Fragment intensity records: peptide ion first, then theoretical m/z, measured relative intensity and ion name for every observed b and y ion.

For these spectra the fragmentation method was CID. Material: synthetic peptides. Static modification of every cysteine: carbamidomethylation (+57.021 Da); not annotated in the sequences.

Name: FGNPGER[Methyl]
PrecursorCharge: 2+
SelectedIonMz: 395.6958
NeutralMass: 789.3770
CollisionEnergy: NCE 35
productMz: [189.135, 205.097, 236.629, 293.651, 318.177, 319.140, 375.199, 416.193, 472.251, 473.214, 586.294, 602.257, 643.316]
RelativeIntensity: [3, 16, 7, 30, 2, 50, 8, 1, 100, 15, 26, 2, 13]
ion: ["y1", "b2", "y4++", "y5++", "y2", "b3", "y3", "b4", "y4", "b5", "y5", "b6", "y6"]

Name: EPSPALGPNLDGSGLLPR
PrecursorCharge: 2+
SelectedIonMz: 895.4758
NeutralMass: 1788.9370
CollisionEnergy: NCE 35
productMz: [272.172, 385.256, 464.267, 498.340, 555.361, 595.309, 598.325, 642.393, 652.330, 654.867, 699.415, 738.912, 782.428, 814.442, 830.954, 927.526, 1041.569, 1091.537, 1138.621, 1195.643, 1308.727, 1405.696, 1476.817, 1518.780]
RelativeIntensity: [9, 8, 42, 2, 5, 5, 1, 2, 2, 5, 17, 18, 14, 12, 2, 4, 1, 5, 34, 100, 18, 1, 2, 2]
ion: ["y2", "y3", "y9++", "y4", "y5", "b6", "y12++", "y6", "b7", "y13++", "y7", "y15++", "y16++", "y8", "y17++", "y9", "y10", "b11", "y11", "y12", "y13", "b15", "y15", "b16"]

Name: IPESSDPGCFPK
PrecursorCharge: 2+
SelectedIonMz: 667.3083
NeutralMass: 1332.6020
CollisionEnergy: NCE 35
productMz: [211.144, 244.166, 340.187, 353.173, 391.234, 427.219, 497.719, 514.251, 551.265, 608.286, 610.766, 629.278, 705.339, 820.366, 907.398, 943.383, 994.430, 1090.451, 1123.472, 1220.525]
RelativeIntensity: [1, 3, 3, 2, 3, 2, 2, 1, 1, 2, 100, 38, 62, 6, 6, 2, 16, 5, 13, 2]
ion: ["b2", "y2", "b3", "y6++", "y3", "b4", "y9++", "b5", "y4", "y5", "y11++", "b6", "y6", "y7", "y8", "b9", "y9", "b10", "y10", "y11"]

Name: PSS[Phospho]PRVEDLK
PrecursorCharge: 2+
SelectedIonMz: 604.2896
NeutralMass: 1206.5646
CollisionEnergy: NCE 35
productMz: [260.197, 352.090, 375.224, 504.266, 512.247, 531.237, 555.763, 704.313, 833.355, 856.489, 948.382, 1061.466]
RelativeIntensity: [14, 2, 1, 1, 3, 2, 100, 1, 1, 4, 13, 1]
ion: ["y2", "b3", "y3", "y4", "y8++", "b9++", "y9++", "b6", "b7", "y7", "b8", "b9"]